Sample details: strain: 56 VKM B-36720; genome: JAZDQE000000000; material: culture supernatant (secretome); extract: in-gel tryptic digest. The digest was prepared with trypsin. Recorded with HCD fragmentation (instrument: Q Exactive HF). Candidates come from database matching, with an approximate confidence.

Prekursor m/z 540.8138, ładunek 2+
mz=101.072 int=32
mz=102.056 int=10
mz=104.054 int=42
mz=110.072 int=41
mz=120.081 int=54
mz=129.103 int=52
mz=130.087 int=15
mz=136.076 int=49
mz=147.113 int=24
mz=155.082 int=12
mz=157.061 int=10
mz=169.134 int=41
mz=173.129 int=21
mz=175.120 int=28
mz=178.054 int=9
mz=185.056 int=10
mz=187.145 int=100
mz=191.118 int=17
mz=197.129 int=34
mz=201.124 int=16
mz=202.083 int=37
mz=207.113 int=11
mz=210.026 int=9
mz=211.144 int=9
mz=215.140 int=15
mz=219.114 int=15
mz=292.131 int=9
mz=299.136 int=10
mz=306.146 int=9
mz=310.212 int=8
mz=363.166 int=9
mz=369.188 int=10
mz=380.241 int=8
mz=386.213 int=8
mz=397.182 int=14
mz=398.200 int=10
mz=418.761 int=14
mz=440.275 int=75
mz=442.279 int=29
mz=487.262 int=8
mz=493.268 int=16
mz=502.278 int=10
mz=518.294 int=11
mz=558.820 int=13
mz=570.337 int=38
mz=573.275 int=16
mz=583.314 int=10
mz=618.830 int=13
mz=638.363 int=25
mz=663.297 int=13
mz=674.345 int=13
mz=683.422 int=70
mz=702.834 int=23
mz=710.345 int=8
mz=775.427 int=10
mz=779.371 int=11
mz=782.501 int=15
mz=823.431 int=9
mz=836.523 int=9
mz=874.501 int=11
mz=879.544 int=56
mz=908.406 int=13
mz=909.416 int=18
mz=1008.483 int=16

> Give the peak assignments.
imm(Q)	101.07
y1	175.12
b2-NH3	185.06
b2	202.08
b3	299.14
int PVL	310.21
b4	398.20
y8++	440.28
y4	442.28
y5	570.34
y6	683.42
y8	879.54

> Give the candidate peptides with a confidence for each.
{"SNPVLQGPIR": 0.99}

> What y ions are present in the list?
y1, y4, y5, y6 and y8.

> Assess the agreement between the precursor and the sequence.
The m/z should be 540.8116 in theory, so the error is +4.0 ppm.

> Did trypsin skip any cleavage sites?
Count: 0.

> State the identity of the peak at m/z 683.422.
The ion y6 gives the peak at m/z 683.422; it corresponds to the last 6 residues (LQGPIR), charge 1+.